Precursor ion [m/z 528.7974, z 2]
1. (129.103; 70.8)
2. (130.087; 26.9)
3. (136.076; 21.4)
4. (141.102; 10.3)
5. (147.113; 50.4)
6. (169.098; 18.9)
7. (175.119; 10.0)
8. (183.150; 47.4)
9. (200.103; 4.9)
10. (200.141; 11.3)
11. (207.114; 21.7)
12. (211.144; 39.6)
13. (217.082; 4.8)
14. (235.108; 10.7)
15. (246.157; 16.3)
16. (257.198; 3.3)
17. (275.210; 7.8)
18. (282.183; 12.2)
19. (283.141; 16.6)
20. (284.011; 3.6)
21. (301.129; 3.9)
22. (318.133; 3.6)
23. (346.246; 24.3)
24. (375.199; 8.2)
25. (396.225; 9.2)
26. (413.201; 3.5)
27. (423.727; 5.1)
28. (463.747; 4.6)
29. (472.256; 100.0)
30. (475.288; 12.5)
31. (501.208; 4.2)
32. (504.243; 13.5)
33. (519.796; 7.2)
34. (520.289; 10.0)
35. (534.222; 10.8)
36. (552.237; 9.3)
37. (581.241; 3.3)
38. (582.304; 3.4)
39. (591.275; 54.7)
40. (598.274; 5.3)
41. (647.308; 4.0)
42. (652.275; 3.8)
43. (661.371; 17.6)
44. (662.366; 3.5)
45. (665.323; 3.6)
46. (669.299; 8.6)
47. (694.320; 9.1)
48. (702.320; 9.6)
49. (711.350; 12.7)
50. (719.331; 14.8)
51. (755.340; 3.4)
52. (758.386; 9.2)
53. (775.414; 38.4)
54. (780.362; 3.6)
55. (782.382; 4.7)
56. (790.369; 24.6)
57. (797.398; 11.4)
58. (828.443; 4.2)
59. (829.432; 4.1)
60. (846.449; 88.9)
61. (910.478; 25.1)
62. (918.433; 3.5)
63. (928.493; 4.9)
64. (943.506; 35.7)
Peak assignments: 472.256 y(8)^2+, 846.449 y(7), 129.103 y(1)-H2O, 147.113 y(1), 183.150 a(2), 211.144 b(2), 775.414 y(6), 943.506 y(8), 130.087 y(1)-NH3, 910.478 b(8), 346.246 y(3), 169.098 internal PA, 661.371 y(5), 283.141 internal PAN, 711.350 b(6), 475.288 y(4), 282.183 b(3), 200.141 internal AK, 141.102 internal PA-CO, 520.289 precursor-NH3^2+, 396.225 b(4), 758.386 y(6)-NH3, 694.320 b(6)-NH3, 669.299 internal PANWEA, 275.210 y(2), 519.796 precursor-H2O^2+, 423.727 y(7)^2+, 782.382 b(7), 463.747 y(8)-NH3^2+, 828.443 y(7)-H2O, 501.208 internal ANWE, 829.432 y(7)-NH3, 301.129 internal NW, 582.304 b(5), 257.198 y(2)-H2O
First choice: LPANWEAKK - 0.99
Chemical formula: C49H77N13O13
Monoisotopic mass: 1055.5764 Da
Precursor mass error: +3.7 ppm
Taxon: Homo sapiens

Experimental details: The sample derives from Homo sapiens. Digest: trypsin. Fragmentation type: HCD.